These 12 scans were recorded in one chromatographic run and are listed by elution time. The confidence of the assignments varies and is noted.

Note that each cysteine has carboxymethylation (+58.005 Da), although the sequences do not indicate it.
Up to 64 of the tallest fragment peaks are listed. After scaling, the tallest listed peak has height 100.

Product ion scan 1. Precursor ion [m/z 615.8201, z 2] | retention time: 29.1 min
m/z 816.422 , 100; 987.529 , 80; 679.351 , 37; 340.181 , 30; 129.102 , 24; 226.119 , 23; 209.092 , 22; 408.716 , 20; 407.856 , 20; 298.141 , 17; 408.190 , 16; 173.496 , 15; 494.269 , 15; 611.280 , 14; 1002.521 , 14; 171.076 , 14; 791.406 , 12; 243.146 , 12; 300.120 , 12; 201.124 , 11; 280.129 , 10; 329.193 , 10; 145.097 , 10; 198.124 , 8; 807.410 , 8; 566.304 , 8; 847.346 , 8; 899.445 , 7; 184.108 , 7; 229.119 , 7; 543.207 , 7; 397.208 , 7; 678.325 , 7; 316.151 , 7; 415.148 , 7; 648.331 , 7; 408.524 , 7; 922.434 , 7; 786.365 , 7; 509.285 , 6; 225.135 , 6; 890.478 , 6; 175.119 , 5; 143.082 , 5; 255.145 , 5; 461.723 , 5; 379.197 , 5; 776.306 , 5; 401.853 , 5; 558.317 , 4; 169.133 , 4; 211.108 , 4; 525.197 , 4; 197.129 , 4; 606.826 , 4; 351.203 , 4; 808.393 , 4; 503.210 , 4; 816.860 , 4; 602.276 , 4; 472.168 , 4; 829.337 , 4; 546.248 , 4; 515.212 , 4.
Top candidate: EVSVPAGETSVR
Certainty: 0.90
Calculated mass: 1229.6252 Da
Precursor mass error: +0.4 ppm
Share of listed intensity explained: 29%
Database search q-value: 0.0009
Ion assignments:
175.119 y1
648.331 y6
816.422 y8
408.716 y8(2+)
1002.521 y10
229.119 b2
316.151 b3
211.108 b2-H2O
298.141 b3-H2O
397.208 b4-H2O
201.124 a2
226.119 int. PAG

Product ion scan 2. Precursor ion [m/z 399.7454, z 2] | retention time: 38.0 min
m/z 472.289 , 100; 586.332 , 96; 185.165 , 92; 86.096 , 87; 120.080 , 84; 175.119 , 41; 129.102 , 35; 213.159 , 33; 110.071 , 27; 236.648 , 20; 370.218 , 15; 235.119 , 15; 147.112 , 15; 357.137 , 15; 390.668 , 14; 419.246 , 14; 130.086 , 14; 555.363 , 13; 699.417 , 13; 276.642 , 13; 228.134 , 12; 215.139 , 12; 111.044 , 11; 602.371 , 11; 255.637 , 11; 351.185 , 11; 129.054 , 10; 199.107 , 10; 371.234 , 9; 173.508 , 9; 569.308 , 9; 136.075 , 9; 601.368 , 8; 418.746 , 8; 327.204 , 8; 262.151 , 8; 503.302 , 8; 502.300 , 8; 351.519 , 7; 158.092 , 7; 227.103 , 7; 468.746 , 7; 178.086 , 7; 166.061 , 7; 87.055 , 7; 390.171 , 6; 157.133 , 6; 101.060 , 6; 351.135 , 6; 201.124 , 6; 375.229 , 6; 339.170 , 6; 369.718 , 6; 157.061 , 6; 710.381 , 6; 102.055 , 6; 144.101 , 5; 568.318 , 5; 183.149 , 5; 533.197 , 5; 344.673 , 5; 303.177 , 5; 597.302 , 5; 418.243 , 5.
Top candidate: VLNPLSR
Certainty: 0.99
Calculated mass: 797.4759 Da
Precursor mass error: +0.4 ppm
Share of listed intensity explained: 50%
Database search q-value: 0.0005
Ion assignments:
175.119 y1
262.151 y2
472.289 y4
236.648 y4(2+)
586.332 y5
699.417 y6
213.159 b2
327.204 b3
158.092 y1-NH3
228.134 y4-NH3(2+)
568.318 y5-H2O
569.308 y5-NH3
185.165 a2
201.124 int. LS
86.096 imm L/I
87.055 imm N

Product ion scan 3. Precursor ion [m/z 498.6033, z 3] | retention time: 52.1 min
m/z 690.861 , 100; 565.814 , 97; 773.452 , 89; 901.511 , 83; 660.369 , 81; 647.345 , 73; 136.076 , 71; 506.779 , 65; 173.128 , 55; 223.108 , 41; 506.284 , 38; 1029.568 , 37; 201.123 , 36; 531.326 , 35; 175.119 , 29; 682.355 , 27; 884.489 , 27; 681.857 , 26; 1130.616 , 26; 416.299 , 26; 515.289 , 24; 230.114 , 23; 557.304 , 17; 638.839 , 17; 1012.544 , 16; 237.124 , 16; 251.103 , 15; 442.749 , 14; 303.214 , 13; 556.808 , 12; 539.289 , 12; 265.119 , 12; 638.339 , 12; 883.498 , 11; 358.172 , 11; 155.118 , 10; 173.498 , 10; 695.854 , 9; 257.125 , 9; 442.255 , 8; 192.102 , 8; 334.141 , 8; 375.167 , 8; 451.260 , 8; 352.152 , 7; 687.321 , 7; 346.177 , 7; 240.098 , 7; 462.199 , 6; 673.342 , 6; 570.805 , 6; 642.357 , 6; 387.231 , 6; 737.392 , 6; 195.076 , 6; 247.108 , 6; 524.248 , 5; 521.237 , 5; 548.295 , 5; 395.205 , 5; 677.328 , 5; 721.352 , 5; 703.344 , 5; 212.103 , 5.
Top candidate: LSYTQQLEDLKR
Certainty: 0.99
Calculated mass: 1492.7886 Da
Precursor mass error: -0.3 ppm
Share of listed intensity explained: 92%
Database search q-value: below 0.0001
Ion assignments:
175.119 y1
303.214 y2
416.299 y3
531.326 y4
660.369 y5
773.452 y6
387.231 y6(2+)
901.511 y7
451.260 y7(2+)
1029.568 y8
515.289 y8(2+)
1130.616 y9
565.814 y9(2+)
647.345 y10(2+)
690.861 y11(2+)
201.123 b2
721.352 b6
642.357 y5-H2O
883.498 y7-H2O
884.489 y7-NH3
442.255 y7-H2O(2+)
442.749 y7-NH3(2+)
1012.544 y8-NH3
506.284 y8-H2O(2+)
506.779 y8-NH3(2+)
556.808 y9-H2O(2+)
557.304 y9-NH3(2+)
638.339 y10-H2O(2+)
681.857 y11-H2O(2+)
346.177 b3-H2O
703.344 b6-H2O
173.128 a2
212.103 int. TQ-H2O
223.108 int. SY-CO
230.114 int. TQ
237.124 int. YT-CO
247.108 int. YT-H2O
251.103 int. SY
257.125 int. QQ
265.119 int. YT
334.141 int. SYT-H2O
352.152 int. SYT
358.172 int. TQQ
521.237 int. YTQQ
136.076 imm Y
638.839 y10-H2O(2+)+i
682.355 y11-H2O(2+)+i

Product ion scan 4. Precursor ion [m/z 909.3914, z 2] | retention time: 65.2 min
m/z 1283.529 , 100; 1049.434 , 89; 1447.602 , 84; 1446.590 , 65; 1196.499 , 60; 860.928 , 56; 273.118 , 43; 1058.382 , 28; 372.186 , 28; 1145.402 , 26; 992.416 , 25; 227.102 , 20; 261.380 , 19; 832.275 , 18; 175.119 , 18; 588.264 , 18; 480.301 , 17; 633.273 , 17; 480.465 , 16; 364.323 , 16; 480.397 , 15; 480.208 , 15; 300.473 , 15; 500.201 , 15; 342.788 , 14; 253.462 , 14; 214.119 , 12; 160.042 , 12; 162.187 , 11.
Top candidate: SGQVYSFGCNDEGALGR
Certainty: 0.90
Calculated mass: 1816.7686 Da
Precursor mass error: -0.2 ppm
Share of listed intensity explained: 60%
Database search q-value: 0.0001
Ion assignments:
175.119 y1
992.416 y9
1049.434 y10
1196.499 y11
1283.529 y12
1446.590 y13
273.118 b3
372.186 b4
633.273 y12-H2O(2+)
1447.602 y13+i

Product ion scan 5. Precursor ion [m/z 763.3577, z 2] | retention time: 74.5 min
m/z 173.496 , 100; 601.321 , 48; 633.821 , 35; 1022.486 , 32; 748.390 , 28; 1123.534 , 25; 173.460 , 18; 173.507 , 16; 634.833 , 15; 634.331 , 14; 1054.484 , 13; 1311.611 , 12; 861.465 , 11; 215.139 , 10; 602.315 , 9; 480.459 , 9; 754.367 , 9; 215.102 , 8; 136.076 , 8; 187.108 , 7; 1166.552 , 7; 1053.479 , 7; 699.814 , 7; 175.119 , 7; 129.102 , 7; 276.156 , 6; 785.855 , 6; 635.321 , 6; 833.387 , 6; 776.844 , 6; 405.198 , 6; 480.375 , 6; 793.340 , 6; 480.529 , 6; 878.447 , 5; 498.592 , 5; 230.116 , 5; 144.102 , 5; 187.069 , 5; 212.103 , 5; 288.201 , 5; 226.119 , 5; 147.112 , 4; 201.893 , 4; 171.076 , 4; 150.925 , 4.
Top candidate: VDSTTCLFPVEEK
Certainty: 0.99
Calculated mass: 1524.7018 Da
Precursor mass error: -0.6 ppm
Share of listed intensity explained: 34%
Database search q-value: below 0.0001
Ion assignments:
147.112 y1
276.156 y2
405.198 y3
601.321 y5
748.390 y6
861.465 y7
1022.486 y8
1123.534 y9
1311.611 y11
215.102 b2
129.102 y1-H2O
187.108 a2

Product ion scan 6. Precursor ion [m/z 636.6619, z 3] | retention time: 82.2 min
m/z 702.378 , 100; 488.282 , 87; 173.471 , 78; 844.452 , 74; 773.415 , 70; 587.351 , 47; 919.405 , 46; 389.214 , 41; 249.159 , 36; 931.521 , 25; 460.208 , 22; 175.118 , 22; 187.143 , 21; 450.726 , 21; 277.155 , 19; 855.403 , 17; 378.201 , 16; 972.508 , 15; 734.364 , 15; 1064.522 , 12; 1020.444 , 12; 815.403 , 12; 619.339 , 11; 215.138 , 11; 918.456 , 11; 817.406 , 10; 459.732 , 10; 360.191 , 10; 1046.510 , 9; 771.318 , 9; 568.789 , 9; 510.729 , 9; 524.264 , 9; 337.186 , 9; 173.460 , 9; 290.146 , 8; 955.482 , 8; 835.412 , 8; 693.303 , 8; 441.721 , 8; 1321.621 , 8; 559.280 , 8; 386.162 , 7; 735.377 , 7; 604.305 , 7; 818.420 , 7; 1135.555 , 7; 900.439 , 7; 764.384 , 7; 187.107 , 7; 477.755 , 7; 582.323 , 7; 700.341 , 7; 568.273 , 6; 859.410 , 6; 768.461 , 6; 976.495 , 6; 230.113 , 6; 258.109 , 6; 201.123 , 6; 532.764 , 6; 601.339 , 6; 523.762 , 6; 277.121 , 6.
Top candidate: LYTLQDTTQAADVVVDR
Certainty: 0.99
Calculated mass: 1906.9636 Da
Precursor mass error: +0.1 ppm
Share of listed intensity explained: 62%
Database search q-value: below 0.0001
Ion assignments:
175.118 y1
290.146 y2
389.214 y3
488.282 y4
587.351 y5
702.378 y6
773.415 y7
844.452 y8
972.508 y9
277.155 b2
378.201 b3
619.339 b5
734.364 b6
835.412 b7
1064.522 b9
1135.555 b10
1321.621 b12
955.482 y9-NH3
477.755 y9-H2O(2+)
700.341 y13-H2O(2+)
360.191 b3-H2O
601.339 b5-H2O
817.406 b7-H2O
918.456 b8-H2O
1046.510 b9-H2O
249.159 a2
187.143 int. TL-CO
215.138 int. TL
230.113 int. TQ
258.109 int. AAD

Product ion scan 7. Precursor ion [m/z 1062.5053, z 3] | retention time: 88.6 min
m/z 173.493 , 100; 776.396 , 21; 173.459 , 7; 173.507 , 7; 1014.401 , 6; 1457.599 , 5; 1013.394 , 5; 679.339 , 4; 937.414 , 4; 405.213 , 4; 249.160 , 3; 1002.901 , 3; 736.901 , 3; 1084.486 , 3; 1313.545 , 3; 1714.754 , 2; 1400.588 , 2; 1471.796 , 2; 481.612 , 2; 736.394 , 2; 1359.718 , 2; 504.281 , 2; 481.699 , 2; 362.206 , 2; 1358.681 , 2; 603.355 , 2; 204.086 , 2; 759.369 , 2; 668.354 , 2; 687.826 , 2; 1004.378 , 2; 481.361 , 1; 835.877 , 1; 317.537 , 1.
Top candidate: YIQVVYLHNNNISAVGSNDFCPPGYNTK
Certainty: 0.90
Calculated mass: 3184.4924 Da
Precursor mass error: +0.5 ppm
Share of listed intensity explained: 32%
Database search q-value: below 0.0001
Ion assignments:
362.206 y3
679.339 y6
776.396 y7
937.414 y8
1084.486 y9
1313.545 y11
1400.588 y12
1457.599 y13
1714.754 y16
405.213 b3
504.281 b4
603.355 b5
1358.681 b11
1471.796 b12
736.394 b12(2+)
759.369 y7-NH3
249.160 a2
736.901 b12(2+)+i

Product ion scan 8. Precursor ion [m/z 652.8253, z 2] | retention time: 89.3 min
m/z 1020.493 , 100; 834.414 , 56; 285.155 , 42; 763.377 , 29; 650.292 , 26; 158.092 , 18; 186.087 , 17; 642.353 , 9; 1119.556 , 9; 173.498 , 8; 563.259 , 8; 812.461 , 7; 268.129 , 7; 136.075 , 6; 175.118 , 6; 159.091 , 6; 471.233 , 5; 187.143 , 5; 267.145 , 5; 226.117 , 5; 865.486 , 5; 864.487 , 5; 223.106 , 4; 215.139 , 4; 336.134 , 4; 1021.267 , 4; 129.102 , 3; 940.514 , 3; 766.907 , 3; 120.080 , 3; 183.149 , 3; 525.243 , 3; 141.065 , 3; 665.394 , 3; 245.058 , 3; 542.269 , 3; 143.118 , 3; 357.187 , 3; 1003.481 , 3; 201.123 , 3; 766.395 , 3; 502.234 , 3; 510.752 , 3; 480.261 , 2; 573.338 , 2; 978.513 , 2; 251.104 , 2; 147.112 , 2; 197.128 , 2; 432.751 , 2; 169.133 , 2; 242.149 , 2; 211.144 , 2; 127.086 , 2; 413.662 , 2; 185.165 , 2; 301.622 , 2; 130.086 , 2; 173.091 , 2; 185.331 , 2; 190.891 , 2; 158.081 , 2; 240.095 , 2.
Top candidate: NAVWALSNLCR
Certainty: 0.99
Calculated mass: 1303.6343 Da
Precursor mass error: +1.3 ppm
Share of listed intensity explained: 72%
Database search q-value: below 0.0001
Ion assignments:
175.118 y1
336.134 y2
563.259 y4
650.292 y5
763.377 y6
834.414 y7
1020.493 y8
510.752 y8(2+)
1119.556 y9
186.087 b2
285.155 b3
471.233 b4
542.269 b5
502.234 y8-NH3(2+)
267.145 b3-H2O
268.129 b3-NH3
525.243 b5-NH3
158.092 a2
201.123 int. LS
159.091 imm W

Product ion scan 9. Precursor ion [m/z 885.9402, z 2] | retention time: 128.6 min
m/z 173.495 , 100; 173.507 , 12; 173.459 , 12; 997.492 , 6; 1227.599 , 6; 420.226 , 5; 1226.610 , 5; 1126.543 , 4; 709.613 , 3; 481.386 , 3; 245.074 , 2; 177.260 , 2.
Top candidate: SGSLSLTQFADMISWK
Certainty: 0.60
Ion assignments:
420.226 y3
997.492 y8
1226.610 y10

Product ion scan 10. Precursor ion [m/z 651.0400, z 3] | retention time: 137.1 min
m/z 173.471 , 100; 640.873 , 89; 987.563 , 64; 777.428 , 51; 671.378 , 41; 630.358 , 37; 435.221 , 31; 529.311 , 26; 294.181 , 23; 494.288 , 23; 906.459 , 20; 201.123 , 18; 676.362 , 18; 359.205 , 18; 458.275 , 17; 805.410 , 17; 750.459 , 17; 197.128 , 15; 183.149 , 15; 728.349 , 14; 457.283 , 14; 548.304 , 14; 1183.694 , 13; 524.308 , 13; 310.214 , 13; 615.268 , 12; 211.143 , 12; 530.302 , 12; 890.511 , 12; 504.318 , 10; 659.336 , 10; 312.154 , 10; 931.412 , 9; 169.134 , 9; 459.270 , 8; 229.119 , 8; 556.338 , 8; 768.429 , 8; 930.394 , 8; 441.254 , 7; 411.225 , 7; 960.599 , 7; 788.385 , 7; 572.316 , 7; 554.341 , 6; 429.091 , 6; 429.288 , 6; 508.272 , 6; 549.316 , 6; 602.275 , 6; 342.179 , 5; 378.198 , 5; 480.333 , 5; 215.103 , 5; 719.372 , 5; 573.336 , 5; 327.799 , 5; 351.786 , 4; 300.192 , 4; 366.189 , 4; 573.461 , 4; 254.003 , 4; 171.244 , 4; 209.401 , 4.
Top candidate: VDPVLFPPVPLFTAVPSR
Certainty: 0.99
Calculated mass: 1950.0979 Da
Precursor mass error: +0.2 ppm
Share of listed intensity explained: 57%
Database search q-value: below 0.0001
Ion assignments:
359.205 y3
458.275 y4
529.311 y5
630.358 y6
777.428 y7
890.511 y8
987.563 y9
494.288 y9(2+)
1183.694 y11
640.873 y12(2+)
215.103 b2
312.154 b3
411.225 b4
524.308 b5
671.378 b6
768.429 b7
342.179 y3-NH3
169.134 int. PV-CO
183.149 int. PL-CO
197.128 int. PV
211.143 int. PL
294.181 int. PPV
310.214 int. PVL
457.283 int. PVLF
504.318 int. PPVPL
530.302 int. PLFTA

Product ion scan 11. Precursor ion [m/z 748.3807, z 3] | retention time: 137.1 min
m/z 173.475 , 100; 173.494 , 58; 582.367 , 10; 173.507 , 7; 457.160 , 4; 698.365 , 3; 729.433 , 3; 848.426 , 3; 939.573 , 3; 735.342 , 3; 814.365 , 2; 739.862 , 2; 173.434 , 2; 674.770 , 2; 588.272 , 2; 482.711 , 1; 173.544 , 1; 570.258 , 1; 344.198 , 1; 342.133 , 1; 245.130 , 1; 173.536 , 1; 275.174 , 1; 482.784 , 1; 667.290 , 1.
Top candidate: EDPFVFIPEDDPLFPPIQK
Certainty: 0.90
Calculated mass: 2242.1198 Da
Precursor mass error: +0.2 ppm
Share of listed intensity explained: 14%
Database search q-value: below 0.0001
Ion assignments:
275.174 y2
582.367 y5
729.433 y6
939.573 y8
698.365 y12(2+)
342.133 b3
588.272 b5
735.342 b6
848.426 b7
570.258 b5-H2O

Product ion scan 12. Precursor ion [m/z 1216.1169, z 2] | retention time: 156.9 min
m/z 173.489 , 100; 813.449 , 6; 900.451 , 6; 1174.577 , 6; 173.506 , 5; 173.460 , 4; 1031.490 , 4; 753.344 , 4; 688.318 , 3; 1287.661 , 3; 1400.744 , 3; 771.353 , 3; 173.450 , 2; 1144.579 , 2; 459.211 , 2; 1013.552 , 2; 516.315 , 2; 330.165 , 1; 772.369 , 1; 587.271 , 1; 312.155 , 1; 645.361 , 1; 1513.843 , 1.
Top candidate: (ac)-SSIEQTTEILLCLSPAEAANLK
Certainty: 0.99
Calculated mass: 2430.2200 Da
Precursor mass error: -0.3 ppm
Share of listed intensity explained: 25%
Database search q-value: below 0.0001
Ion assignments:
516.315 y5
645.361 y6
813.449 y8
1013.552 y10
1174.577 y11
1287.661 y12
1400.744 y13
1513.843 y14
330.165 b3
459.211 b4
587.271 b5
688.318 b6
1031.490 b9
1144.579 b10
312.155 b3-H2O
771.353 b7-H2O

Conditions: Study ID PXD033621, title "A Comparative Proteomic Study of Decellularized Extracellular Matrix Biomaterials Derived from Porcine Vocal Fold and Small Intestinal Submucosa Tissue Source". In terms of species, the sample is from Sus scrofa. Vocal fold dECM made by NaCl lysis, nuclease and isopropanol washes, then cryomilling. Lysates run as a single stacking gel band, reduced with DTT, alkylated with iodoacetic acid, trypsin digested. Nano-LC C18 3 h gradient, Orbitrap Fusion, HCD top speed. Sample conditions: material: vocal fold; treatment: decellularized. Enzyme: trypsin. The mass spectrometer was Orbitrap Fusion.